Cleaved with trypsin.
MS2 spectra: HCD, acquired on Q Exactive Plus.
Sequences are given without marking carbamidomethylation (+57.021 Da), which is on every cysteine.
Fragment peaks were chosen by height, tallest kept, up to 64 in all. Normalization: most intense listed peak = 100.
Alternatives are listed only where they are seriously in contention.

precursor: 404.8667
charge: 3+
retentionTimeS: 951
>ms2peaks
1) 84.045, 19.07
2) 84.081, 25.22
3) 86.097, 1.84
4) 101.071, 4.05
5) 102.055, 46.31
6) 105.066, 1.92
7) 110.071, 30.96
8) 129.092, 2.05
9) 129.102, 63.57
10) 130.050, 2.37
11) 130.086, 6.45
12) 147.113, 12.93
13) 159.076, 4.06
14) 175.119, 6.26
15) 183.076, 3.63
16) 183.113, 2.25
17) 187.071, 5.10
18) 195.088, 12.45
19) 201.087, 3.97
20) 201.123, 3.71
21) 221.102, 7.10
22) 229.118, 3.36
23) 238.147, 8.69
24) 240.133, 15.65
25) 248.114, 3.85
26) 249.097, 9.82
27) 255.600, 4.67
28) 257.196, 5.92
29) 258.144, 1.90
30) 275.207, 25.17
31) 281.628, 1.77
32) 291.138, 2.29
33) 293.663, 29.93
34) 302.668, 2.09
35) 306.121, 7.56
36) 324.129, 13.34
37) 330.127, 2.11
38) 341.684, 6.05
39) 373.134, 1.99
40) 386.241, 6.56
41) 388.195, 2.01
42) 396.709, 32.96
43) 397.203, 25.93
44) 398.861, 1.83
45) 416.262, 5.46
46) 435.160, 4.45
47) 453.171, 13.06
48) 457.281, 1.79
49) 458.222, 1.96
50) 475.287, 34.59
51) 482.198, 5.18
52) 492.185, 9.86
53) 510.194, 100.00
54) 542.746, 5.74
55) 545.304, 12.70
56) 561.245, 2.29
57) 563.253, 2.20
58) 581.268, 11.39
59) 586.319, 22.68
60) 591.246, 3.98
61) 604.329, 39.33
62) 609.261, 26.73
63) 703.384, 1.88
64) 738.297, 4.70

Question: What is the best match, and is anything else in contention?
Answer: HGEEGVEAEKK
ID confidence: 99%

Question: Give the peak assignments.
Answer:
147.113 y1
275.207 y2
475.287 y4
238.147 y4 2+
604.329 y5
302.668 y5 2+
195.088 b2
324.129 b3
453.171 b4
510.194 b5
255.600 b5 2+
609.261 b6
129.102 y1-H2O
130.086 y1-NH3
257.196 y2-H2O
386.241 y3-H2O
457.281 y4-H2O
586.319 y5-H2O
293.663 y5-H2O 2+
306.121 b3-H2O
435.160 b4-H2O
492.185 b5-H2O
591.246 b6-H2O
482.198 a5
581.268 a6
398.861 parent-H2O 3+
159.076 int(GE-CO)
183.076 int(EA-H2O)
187.071 int(GE)
201.087 int(EA)
201.123 int(VE-CO)
229.118 int(VE)
240.133 int(EK-H2O)
258.144 int(EK)
330.127 int(EAE)
373.134 int(GEEG)
458.222 int(EAEK)
84.045 imm. E-H2O
84.081 imm. K-NH3
102.055 imm. E
110.071 imm. H

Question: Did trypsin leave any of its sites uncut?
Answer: Yes: after K10 (1 in all).